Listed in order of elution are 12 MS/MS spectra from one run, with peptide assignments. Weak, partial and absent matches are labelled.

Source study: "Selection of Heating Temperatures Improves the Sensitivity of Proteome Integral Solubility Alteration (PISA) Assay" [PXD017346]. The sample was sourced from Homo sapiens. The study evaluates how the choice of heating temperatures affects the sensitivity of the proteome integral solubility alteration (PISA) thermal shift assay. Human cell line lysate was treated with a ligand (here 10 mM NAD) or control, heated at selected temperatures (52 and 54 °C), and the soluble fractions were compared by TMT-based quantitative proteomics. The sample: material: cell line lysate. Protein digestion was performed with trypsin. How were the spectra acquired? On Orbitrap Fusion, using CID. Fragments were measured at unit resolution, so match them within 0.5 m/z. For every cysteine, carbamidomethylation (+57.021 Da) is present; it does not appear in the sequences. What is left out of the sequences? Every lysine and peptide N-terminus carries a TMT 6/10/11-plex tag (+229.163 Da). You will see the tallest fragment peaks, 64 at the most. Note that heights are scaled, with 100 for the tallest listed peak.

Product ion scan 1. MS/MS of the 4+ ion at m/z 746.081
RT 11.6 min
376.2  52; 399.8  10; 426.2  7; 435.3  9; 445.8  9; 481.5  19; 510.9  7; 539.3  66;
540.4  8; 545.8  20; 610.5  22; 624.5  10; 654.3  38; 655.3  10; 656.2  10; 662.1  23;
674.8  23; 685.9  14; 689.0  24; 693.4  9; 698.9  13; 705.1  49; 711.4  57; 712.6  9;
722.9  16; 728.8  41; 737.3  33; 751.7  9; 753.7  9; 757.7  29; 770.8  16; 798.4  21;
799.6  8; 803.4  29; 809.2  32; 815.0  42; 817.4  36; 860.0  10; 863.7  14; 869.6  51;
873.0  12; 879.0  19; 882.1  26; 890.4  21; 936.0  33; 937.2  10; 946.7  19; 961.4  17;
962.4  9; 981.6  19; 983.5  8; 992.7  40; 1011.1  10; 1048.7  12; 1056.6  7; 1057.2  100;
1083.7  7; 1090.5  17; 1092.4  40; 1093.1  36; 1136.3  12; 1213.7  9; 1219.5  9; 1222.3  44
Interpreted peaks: nothing assigned
Hits: none found

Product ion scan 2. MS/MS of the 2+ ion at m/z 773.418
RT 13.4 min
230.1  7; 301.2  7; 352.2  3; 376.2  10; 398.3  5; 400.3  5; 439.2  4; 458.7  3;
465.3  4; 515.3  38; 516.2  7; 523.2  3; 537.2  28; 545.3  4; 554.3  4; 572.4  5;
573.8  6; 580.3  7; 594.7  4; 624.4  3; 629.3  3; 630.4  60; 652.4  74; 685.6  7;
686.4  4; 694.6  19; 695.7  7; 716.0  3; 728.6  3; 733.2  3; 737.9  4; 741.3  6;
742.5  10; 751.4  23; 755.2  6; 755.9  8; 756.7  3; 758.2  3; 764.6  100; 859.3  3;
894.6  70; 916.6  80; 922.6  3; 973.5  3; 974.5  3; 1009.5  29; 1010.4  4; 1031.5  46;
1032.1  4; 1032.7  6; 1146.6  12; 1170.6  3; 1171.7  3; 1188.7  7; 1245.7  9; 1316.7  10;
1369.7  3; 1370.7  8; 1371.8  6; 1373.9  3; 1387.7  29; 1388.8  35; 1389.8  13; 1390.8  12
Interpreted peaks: nothing assigned
Hits: unassigned

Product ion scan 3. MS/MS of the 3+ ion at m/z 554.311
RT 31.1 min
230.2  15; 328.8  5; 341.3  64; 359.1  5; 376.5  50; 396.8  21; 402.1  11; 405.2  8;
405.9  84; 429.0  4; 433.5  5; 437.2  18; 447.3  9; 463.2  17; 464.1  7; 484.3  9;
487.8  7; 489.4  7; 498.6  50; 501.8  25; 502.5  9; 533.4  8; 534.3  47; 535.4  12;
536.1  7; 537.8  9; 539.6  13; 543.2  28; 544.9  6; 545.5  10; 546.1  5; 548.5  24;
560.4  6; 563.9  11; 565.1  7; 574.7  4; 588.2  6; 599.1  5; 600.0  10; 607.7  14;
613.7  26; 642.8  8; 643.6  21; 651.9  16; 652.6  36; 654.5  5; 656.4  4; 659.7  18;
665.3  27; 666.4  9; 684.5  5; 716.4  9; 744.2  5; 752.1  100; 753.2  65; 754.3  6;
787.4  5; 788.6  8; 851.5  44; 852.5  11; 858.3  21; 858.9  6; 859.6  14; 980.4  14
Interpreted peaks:
y1 376.5
y2 447.3
y3 560.4
y4 659.7
y5++ 405.9
y7++ 544.9
y9++ 651.9
b5 851.5
b6++ 501.8
y7-H2O++ 536.1
b8-H2O++ 599.1
prec-H2O+++ 548.5
b5 isotope 852.5
Hits:
1. ETLYDEVLAK + a sodium ion in place of a proton (+21.982 Da) (site open) - 90%

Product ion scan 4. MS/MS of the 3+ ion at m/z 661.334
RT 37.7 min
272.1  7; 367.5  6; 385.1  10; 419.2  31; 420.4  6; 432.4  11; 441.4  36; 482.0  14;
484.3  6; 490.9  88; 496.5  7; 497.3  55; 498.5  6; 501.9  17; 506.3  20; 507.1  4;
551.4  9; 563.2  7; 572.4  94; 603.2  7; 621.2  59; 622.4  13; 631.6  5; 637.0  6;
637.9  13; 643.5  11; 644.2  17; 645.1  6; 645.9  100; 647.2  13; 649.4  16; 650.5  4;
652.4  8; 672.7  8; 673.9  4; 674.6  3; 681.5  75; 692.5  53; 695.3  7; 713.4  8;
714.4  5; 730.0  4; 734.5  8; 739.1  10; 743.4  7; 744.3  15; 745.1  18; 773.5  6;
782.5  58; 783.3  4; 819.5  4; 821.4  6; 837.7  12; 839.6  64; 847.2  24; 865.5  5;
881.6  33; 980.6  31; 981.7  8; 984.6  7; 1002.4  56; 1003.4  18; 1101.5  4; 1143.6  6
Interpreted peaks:
y2 272.1
y3 419.2
y4 506.3
y5 621.2
y6 692.5
y7 839.6
y8 1002.4
y8++ 501.9
y9 1101.5
y9++ 551.4
y11++ 644.2
y13++ 743.4
b3 497.3
b7 881.6
b7++ 441.4
b8 980.6
b8++ 490.9
b9 1143.6
b9++ 572.4
b10++ 645.9
b11++ 681.5
b12++ 739.1
b13++ 782.5
y5-H2O 603.2
y7-H2O 821.4
b8-H2O++ 482.0
b10-H2O++ 637.0
b12-H2O++ 730.0
b13-H2O++ 773.5
b14-H2O++ 847.2
b6-H2O or y13-H2O++ 734.5
b3 isotope 498.5
y4 isotope 507.1
y5 isotope 622.4
b8 isotope 981.7
y8 isotope 1003.4
Hits:
1. APVPTGEVYFADSFD[-18.0106]R - 70%
2. APVPTGEVYFADS[-18.0106]FDR - 10%
These differ only in where the modification sits.

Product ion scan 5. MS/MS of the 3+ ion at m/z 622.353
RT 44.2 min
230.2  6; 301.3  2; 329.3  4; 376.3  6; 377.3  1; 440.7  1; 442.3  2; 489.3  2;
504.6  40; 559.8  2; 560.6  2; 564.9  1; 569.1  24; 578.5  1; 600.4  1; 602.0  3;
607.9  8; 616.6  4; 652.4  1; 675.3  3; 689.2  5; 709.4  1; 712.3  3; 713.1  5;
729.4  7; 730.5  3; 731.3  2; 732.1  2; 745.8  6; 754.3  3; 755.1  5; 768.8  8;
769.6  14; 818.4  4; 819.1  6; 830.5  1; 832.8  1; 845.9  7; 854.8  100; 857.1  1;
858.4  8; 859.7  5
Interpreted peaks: nothing assigned
Hits: not identified

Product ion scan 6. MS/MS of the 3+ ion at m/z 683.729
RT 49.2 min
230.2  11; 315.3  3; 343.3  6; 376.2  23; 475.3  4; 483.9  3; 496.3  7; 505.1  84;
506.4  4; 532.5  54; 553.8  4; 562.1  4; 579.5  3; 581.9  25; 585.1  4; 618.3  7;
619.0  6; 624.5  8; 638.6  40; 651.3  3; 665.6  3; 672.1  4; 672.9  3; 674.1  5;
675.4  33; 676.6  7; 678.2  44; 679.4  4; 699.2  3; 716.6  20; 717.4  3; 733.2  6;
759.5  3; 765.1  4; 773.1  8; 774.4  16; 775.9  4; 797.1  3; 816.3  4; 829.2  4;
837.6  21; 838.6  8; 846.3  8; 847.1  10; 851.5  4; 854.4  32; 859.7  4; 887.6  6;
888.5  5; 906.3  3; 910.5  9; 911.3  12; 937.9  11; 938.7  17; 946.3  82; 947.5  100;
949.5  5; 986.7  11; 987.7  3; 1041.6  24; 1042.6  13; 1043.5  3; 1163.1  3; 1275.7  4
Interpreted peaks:
y1 376.2
y2 505.1
y3 618.3
y4 675.4
y5 774.4
y6 887.6
y7 986.7
y12++ 797.1
y13++ 854.4
b1 343.3
b3 585.1
b4 699.2
b7++ 532.5
b8++ 581.9
b9 1275.7
b9++ 638.6
b11++ 716.6
b12++ 773.1
b13++ 837.6
a1 315.3
y6 isotope 888.5
y7 isotope 987.7
Hits:
1. LNQNLNDVLVGLEK and a sodium ion in place of a proton (+21.982 Da), position not fixed by the fragments - 90%

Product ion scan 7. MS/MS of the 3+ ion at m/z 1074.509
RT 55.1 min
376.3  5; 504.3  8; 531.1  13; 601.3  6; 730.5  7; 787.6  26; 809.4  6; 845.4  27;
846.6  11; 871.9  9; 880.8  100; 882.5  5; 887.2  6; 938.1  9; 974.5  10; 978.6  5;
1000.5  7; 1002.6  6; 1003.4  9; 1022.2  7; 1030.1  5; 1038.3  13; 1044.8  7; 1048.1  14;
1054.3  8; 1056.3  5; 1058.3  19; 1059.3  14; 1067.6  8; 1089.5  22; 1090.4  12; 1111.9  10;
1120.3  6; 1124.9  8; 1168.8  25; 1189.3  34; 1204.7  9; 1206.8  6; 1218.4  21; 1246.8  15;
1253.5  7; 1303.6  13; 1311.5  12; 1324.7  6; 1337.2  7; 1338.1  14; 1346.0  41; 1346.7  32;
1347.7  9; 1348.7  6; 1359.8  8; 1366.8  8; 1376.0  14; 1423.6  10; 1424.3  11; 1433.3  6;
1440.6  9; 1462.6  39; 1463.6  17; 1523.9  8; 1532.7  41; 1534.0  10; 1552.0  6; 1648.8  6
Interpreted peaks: nothing assigned
Hits: no peptide assigned

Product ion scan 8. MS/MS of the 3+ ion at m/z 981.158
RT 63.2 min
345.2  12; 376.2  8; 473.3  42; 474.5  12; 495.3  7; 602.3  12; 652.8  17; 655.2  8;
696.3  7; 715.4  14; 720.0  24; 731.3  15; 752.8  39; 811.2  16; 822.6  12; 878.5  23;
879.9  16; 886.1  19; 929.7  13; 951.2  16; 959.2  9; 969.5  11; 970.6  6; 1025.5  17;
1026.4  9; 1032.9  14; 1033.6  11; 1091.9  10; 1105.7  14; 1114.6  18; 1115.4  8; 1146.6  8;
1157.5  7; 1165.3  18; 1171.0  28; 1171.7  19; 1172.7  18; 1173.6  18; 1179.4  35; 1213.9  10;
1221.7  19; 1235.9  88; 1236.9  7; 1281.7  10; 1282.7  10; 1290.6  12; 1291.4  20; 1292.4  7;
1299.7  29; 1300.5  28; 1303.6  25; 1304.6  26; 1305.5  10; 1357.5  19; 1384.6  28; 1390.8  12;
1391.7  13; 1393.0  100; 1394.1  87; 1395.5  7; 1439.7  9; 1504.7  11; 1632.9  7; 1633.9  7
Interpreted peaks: nothing assigned
Hits: no reliable match

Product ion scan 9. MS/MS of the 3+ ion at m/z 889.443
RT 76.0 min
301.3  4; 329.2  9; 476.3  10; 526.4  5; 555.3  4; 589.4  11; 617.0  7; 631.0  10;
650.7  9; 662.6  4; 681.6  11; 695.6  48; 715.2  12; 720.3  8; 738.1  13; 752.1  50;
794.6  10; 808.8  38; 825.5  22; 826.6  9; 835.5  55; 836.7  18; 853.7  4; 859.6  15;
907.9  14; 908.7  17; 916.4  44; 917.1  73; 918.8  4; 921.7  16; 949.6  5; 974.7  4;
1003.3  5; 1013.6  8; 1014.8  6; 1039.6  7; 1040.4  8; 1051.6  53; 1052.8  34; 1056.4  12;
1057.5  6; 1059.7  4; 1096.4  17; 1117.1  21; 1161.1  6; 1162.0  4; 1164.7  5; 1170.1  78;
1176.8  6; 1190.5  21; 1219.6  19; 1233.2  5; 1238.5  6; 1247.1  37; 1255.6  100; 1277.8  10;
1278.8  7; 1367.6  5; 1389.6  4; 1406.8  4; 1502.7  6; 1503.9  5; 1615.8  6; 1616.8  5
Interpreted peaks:
y5 662.6
y6 825.5
y8 1051.6
y8++ 526.4
y9 1164.7
y10 1277.8
y11++ 715.2
y13++ 859.6
y14++ 916.4
y16++ 1039.6
y17++ 1096.4
b1 329.2
b2 476.3
b3 589.4
b4 720.3
b5 835.5
b6 949.6
b8 1238.5
b9 1389.6
b9++ 695.6
b10 1502.7
b10++ 752.1
b11 1615.8
b11++ 808.8
b13++ 921.7
b14++ 1003.3
b15++ 1059.7
b17++ 1190.5
b18++ 1247.1
a1 301.3
y14-H2O++ or y14-NH3++ 907.9
y6 isotope 826.6
b5 isotope 836.7
y10 isotope 1278.8
b10 isotope 1503.9
b11 isotope 1616.8
Hits:
1. VFIMDNCEELIPEYLNFIR + a sodium ion in place of a proton (+21.982 Da) (site open) - 90%

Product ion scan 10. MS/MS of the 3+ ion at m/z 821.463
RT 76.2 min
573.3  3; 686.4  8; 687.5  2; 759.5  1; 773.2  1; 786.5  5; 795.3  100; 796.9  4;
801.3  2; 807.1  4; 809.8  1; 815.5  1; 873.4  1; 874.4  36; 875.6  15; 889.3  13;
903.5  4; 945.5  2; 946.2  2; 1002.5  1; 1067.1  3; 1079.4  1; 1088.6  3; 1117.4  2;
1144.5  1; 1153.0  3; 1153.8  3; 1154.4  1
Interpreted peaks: nothing assigned
Hits: no confident match

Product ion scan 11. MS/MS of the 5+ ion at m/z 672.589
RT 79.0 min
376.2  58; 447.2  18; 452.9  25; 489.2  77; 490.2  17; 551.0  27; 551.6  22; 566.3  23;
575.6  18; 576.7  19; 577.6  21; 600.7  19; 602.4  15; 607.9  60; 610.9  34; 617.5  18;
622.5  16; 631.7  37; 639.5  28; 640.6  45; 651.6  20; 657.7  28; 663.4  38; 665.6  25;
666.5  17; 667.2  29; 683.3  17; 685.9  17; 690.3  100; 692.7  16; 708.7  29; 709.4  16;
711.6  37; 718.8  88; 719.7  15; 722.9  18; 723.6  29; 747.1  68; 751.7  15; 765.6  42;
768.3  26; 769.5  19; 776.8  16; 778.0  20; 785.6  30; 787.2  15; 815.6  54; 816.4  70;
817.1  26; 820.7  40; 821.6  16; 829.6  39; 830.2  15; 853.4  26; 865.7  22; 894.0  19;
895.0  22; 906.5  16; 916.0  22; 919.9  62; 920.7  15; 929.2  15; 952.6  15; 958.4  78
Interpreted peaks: nothing assigned
Hits: no reliable match

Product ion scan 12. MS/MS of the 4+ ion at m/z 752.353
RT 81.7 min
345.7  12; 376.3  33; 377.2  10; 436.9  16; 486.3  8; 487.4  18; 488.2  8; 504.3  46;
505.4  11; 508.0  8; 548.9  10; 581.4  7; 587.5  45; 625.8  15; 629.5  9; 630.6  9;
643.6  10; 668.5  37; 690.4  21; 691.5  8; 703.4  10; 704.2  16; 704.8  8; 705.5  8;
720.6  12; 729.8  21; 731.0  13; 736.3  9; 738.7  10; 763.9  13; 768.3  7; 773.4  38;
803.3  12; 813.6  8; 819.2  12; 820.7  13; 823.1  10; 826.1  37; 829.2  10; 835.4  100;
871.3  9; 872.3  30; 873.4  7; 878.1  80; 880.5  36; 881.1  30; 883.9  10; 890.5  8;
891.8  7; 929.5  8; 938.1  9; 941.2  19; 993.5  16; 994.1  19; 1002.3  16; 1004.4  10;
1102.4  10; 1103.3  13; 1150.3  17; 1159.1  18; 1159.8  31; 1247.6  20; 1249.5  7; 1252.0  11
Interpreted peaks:
y1 376.3
y2 504.3
y3 690.4
y3++ 345.7
y6 1004.4
y12++ 880.5
y13++ 938.1
y16++ 1102.4
b6 890.5
b9 1247.6
b18++ 1159.1
b19++ 1252.0
y2-H2O 486.3
b13-H2O++ 878.1
b12++ or y11-H2O++ 823.1
y14++ or b15++ 1002.3
y1 isotope 377.2
y2 isotope 505.4
y3 isotope 691.5
Hits:
1. DYPVVSIEDPFDQDDWGAWQK plus a calcium ion in place of two protons (+37.947 Da), site not determined - 90%